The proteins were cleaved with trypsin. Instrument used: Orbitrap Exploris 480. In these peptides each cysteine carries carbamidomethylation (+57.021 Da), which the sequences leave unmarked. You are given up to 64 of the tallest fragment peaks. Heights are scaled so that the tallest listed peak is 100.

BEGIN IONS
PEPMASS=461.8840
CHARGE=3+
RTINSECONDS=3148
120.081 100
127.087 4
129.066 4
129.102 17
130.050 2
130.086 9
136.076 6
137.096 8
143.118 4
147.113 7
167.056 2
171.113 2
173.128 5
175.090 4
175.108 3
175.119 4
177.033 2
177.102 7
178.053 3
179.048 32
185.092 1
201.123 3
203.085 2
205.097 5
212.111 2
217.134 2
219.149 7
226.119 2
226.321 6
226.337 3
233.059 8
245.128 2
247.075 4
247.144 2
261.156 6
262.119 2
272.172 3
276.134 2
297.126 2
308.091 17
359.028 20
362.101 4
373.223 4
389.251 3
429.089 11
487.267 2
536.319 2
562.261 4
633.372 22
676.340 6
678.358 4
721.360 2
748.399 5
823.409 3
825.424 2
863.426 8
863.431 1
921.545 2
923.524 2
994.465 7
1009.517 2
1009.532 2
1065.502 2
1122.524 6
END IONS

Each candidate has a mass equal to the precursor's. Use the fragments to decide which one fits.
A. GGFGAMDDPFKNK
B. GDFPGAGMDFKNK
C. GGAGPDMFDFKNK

Best fit: A
b and y ions matched: 11 for A, 4 for B and 4 for C.

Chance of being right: 0.99
Fragment annotation: 120.08 (imm. F), 129.07 (int. GA), 129.10 (y1-H2O+), 130.09 (y1-NH3+), 147.11 (y1+), 175.09 (int. AM-CO), 177.10 (int. GF-CO), 203.09 (int. AM), 205.10 (int. GF), 217.13 (int. PF-CO), 245.13 (int. PF), 247.08 (int. MD), 261.16 (y2+), 262.12 (b3+), 276.13 (int. FGA), 362.10 (int. MDD), 373.22 (int. PFK), 389.25 (y3+), 487.27 (int. PFKN), 536.32 (y4+), 633.37 (y5+), 748.40 (y6+), 863.43 (y7+), 994.47 (y8+), 1065.50 (y9+), 1122.52 (y10+)